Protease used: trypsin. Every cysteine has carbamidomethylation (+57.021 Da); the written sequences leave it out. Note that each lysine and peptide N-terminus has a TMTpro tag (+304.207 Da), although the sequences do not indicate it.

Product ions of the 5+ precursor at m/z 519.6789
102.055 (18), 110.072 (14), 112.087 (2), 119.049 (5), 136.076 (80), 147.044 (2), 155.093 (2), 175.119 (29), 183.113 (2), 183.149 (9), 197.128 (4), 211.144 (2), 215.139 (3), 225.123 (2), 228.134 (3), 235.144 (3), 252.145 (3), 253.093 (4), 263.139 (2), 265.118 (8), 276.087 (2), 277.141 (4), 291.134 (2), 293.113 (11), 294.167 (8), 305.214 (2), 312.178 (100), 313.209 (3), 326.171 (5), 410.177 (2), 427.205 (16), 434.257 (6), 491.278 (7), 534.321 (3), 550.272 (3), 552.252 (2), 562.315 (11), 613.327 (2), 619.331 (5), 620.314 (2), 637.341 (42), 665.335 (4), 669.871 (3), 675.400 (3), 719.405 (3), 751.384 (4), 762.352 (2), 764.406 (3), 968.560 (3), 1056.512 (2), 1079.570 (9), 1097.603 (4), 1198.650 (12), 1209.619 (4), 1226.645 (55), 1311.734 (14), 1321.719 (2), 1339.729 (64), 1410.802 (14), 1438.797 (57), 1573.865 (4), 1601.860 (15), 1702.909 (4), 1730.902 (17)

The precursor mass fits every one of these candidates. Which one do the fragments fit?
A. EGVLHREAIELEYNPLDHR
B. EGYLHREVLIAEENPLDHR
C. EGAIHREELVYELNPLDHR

C, i.e. EGAIHREELVYELNPLDHR. Tally of matched b and y ions: 8 for A, 7 for B and 16 for C.

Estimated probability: 0.99
Annotated peaks: 102.055 is imm. E, 110.072 is imm. H, 112.087 is imm. R-NH3, 136.076 is imm. Y, 175.119 is y1+, 183.149 is internal PL-CO, 211.144 is internal PL, 228.134 is internal LN, 235.144 is internal VY-CO, 253.093 is internal DH, 263.139 is internal VY, 265.118 is internal YE-CO, 293.113 is internal YE, 294.167 is y2-H2O+, 305.214 is cleaved tag, 312.178 is y2+, 326.171 is internal PLD, 410.177 is y3-NH3+, 427.205 is y3+, 434.257 is b1+, 491.278 is b2+, 534.321 is a3+, 552.252 is internal HREE, 562.315 is b3+, 619.331 is y5-H2O+, 620.314 is y5-NH3+, 637.341 is y5+, 675.400 is b4+, 751.384 is y6+, 968.560 is b6+, 1097.603 is b7+, 1198.650 is a8+, 1209.619 is b8-NH3+, 1226.645 is b8+, 1311.734 is a9+, 1321.719 is b9-H2O+, 1339.729 is b9+, 1410.802 is a10+, 1438.797 is b10+, 1573.865 is a11+, 1601.860 is b11+, 1702.909 is a12+, 1730.902 is b12+